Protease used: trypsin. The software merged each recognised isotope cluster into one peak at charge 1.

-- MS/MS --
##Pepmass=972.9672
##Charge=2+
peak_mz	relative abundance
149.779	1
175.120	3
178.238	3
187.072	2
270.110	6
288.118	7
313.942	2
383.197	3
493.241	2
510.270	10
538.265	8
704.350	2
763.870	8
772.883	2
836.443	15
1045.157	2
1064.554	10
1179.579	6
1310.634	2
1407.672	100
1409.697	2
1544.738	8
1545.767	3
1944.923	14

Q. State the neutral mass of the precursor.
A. 1943.920 Da, from (m/z − 1.00728) × 2.

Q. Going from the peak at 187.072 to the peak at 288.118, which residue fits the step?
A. The distance between the peaks is 101.046, which fits the residue mass of threonine (T), 101.048.

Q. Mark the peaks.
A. y1 175.12 | y6 836.44 | y8 1064.55 | y9 1179.58 | y10 1310.63 | y11 1407.67 | y11(2+) 704.35 | y12 1544.74 | y12(2+) 772.88 | b2 187.07 | b3 288.12 | b5 538.27 | y12-H2O(2+) 763.87 | b3-H2O 270.11 | b4-H2O 383.20 | a5 510.27 | precursor 1944.92

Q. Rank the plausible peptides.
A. DATLHPMDIDAYWLQR
Certainty: 0.99

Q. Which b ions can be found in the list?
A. b2, b3 and b5.

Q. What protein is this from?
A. U5 small nuclear ribonucleoprotein 200 kDa helicase (LOC118278594, A0A9R0F426, Spodoptera frugiperda), residues 265 to 280; number of other genes with the same peptide: 1.

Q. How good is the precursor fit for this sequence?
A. The m/z calculates to 972.9673, so the error is -0.1 ppm.

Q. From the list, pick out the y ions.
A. y1, y6, y8, y9, y10, y11 and y12.